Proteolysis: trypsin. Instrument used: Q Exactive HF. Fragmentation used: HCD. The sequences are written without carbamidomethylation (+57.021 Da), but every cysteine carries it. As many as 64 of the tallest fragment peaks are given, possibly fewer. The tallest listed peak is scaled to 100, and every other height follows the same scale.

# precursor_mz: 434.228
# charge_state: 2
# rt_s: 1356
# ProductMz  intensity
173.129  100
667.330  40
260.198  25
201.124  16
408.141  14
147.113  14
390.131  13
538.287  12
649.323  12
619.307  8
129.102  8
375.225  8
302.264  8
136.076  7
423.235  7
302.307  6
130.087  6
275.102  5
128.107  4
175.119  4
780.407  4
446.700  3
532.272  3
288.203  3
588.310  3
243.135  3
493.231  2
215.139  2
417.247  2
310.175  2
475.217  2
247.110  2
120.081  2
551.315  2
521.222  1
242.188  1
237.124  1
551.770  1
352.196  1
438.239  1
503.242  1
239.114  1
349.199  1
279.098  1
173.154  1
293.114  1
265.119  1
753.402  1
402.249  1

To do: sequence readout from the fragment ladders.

The neutral mass of the precursor (m/z 434.228, 2+) is 866.441 Da.

The y ions, taken from the C-terminus, build up from water plus a proton (19.018):
y1 147.113: +128.095 = K
y2 260.198: +113.085 = L/I
y3 375.225: +115.027 = D
y4 538.287: +163.062 = Y
y5 667.330: +129.043 = E
y6 780.407: +113.077 = L/I
Last y -> MH+ (whole peptide): 87.04 = S

Reading from the N-terminal end, the b series starts at a proton (1.007):
b2 201.124: +200.117 = a mass that would fit L/I + S, or T + V
b4 493.231: +292.107 = a mass that would fit E + Y
What is left from the last b ion to MH+ less water: 356.21 = an unread stretch

The peptide comes out as SLEYDIK, calculated mass 866.439 Da. The mass differences alone cannot distinguish L from I.

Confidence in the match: very high
Matched peaks: 147.11 [y1], 260.20 [y2], 375.23 [y3], 538.29 [y4], 667.33 [y5], 780.41 [y6], 201.12 [b2], 493.23 [b4], 129.10 [y1-18], 130.09 [y1-17], 242.19 [y2-18], 649.32 [y5-18], 475.22 [b4-18], 173.13 [a2], 215.14 [internal-LE-28], 243.14 [internal-LE], 265.12 [internal-EY-28], 275.10 [internal-EY-18], 279.10 [internal-YD], 293.11 [internal-EY], 390.13 [internal-EYD-18], 408.14 [internal-EYD], 521.22 [internal-LEYD], 136.08 [immonium Y]
Probable co-eluting peptide: THLAPYSDELR (3+), giving 175.12 [y1], 239.11 [b2], 288.20 [y2], 352.20 [b3], 417.25 [y3], 423.24 [b4], 532.27 [y4], 619.31 [y5]